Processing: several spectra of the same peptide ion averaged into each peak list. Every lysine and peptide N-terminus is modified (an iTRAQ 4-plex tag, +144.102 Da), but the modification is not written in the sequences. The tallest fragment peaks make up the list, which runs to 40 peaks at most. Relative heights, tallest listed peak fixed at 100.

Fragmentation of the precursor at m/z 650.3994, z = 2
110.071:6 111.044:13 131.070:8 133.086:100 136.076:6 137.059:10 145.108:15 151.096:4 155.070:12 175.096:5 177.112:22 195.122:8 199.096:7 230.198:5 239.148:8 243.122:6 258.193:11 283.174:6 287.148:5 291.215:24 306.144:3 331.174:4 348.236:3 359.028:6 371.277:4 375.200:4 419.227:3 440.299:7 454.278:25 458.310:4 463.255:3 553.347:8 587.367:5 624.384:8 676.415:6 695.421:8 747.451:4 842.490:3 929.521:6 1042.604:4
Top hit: LISFAAVYK
Posterior probability: 99%
Elemental formula: C58[13C]6H102N12[15N]2O14
Calculated monoisotopic mass: 1298.7842 Da
Order not fixed by the main ion series: none
Fragment assignments: 136.076: Y immonium, 145.108: cleaved tag, 230.198: a1, 258.193: b1, 291.215: y1, 306.144: int(SFA), 371.277: b2, 419.227: int(ISFA), 440.299: b3-H2O, 454.278: y2, 458.310: b3, 553.347: y3, 587.367: b4-H2O, 624.384: y4, 676.415: b5, 695.421: y5, 747.451: b6, 842.490: y6, 929.521: y7, 1042.604: y8

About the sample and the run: Sample species: Plasmodium falciparum. Precursors were fragmented using HCD.